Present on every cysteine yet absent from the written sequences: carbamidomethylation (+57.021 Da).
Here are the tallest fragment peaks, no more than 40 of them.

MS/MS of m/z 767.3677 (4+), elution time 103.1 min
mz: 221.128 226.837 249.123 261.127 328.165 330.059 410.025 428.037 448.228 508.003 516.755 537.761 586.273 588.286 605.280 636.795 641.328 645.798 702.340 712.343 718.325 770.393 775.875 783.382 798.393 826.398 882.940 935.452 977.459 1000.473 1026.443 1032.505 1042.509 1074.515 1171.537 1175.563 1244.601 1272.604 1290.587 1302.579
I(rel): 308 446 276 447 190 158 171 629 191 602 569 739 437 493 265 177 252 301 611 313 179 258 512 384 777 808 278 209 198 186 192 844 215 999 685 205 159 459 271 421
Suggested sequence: IGAYHVETENGMITFLDTPGHAAFTSMR
Probability correct: 99%
Modifications: none | Molecular formula: C135H204N36O42S2 | Precursor error: +1.4 ppm | Cleavages seen: 12 of 27 | Residues the ladder does not order: I1-E9, N10-G11, G20-H21, A23-R28
Peak labels: [(1074.515, "y10"), (826.398, "y15^2"), (537.761, "y10^2"), (1171.537, "b11"), (702.340, "y13^2"), (775.875, "y14^2"), (588.286, "y11^2"), (586.273, "b11^2"), (1302.579, "b12"), (783.382, "y7"), (712.343, "y6"), (221.128, "int TF-CO"), (645.798, "y12^2"), (882.940, "y16^2"), (249.123, "int TF"), (1290.587, "y12"), (1175.563, "y11"), (977.459, "y9"), (1000.473, "b9"), (636.795, "y12-H2O^2")]

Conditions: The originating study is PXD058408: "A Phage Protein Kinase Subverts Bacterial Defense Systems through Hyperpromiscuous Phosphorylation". The sample derives from Escherichia coli. Recorded for this sample: material: cells. For digestion, trypsin was used. These are HCD spectra.